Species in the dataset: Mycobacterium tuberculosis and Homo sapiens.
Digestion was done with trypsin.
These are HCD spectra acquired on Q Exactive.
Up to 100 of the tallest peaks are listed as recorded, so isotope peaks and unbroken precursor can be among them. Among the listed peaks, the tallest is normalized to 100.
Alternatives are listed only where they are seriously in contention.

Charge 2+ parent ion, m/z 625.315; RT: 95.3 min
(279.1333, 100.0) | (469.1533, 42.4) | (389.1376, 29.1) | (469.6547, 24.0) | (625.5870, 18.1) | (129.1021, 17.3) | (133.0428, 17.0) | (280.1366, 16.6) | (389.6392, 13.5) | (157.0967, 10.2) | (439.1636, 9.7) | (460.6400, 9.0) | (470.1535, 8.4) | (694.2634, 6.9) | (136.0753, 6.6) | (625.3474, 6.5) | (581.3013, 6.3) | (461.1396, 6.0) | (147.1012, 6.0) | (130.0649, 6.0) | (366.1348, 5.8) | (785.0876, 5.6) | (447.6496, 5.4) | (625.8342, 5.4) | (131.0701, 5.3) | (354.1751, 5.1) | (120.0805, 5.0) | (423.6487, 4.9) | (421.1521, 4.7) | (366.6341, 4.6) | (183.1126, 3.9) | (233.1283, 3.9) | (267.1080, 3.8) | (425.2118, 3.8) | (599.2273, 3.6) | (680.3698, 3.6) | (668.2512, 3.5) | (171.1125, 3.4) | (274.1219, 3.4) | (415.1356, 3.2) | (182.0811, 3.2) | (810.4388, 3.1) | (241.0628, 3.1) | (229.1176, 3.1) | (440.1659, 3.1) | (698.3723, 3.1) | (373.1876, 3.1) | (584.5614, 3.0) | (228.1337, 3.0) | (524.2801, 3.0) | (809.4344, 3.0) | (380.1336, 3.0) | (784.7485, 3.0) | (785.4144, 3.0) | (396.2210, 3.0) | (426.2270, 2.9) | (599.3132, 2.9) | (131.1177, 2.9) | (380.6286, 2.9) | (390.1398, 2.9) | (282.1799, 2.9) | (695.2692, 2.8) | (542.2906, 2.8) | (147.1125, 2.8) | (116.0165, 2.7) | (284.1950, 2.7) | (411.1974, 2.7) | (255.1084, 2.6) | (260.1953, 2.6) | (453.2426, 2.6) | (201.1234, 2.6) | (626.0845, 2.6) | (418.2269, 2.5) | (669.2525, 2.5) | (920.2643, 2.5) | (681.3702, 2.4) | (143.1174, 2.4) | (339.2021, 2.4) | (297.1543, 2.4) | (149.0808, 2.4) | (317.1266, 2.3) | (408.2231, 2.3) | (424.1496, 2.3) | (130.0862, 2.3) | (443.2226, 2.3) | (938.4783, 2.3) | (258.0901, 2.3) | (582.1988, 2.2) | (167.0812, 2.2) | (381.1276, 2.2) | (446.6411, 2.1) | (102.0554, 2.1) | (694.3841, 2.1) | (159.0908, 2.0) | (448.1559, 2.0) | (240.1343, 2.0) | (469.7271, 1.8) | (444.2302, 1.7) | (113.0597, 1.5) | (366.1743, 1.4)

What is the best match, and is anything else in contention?
* GVAGGSVAVLC(cam)PY (confidence 99%)

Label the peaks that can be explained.
- y1, 182.0811
- y2, 279.1333
- y3, 439.1636
- b2, 157.0967
- b3, 228.1337
- b8, 599.3132
- y3-H2O, 421.1521
- b6-H2O, 411.1974
- b8-H2O, 581.3013
- b9-H2O, 680.3698
- a2, 129.1021
- int AVL, 284.1950
- int VLC(cam), 373.1876
- immonium C(cam), 133.0428
- immonium Y, 136.0753
- y2 isotope, 280.1366
- y3 isotope, 440.1659
- b9-H2O isotope, 681.3702

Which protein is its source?
Polymeric immunoglobulin receptor (PIGR, P01833, Homo sapiens), residues 361 to 373.

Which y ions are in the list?
y1, y2 and y3.

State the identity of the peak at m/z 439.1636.
The peak at m/z 439.1636 is assigned to y3, which represents the last 3 residues (CPY), charge 1+.